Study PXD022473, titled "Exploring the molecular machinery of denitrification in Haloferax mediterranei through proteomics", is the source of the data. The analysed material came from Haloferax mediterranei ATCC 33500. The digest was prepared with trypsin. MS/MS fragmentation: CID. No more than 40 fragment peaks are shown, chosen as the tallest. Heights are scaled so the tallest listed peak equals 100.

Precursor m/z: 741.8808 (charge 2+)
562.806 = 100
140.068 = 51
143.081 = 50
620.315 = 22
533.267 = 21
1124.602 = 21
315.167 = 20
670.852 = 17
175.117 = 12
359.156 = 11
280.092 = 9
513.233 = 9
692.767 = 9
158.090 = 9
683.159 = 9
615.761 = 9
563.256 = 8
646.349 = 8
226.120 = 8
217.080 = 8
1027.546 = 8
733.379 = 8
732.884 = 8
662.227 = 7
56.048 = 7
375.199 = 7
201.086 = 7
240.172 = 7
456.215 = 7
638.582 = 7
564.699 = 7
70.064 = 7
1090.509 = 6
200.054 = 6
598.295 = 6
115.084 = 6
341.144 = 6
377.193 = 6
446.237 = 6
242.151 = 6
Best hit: AATDPGPLNLSAAER (99%)
Formula: C62H103N19O23; Mass error: -0.3 ppm; Intensity explained: 71%; Backbone bonds with an ion: 10 of 14; Source protein: Zinc-dependent metalloprotease (HFX_2780, I3R896); Position in protein: 32-46; Residues whose order the peaks leave open: P7-N9, A13-E14
Peak annotations:
175.12: y(1)
375.20: y(3)
446.24: y(4)
533.27: y(5)
646.35: y(6)
1027.55: y(10)
1124.60: y(11)
562.81: y(11)++
620.32: y(12)++
670.85: y(13)++
143.08: b(2)
359.16: b(4)
456.22: b(5)
513.23: b(6)
158.09: y(1)-NH3
226.12: b(3)-H2O
341.14: b(4)-H2O
115.08: a(2)
732.88: precursor-H2O++
733.38: precursor-NH3++
201.09: AE internal
217.08: TD internal
315.17: NLS internal
70.06: immonium P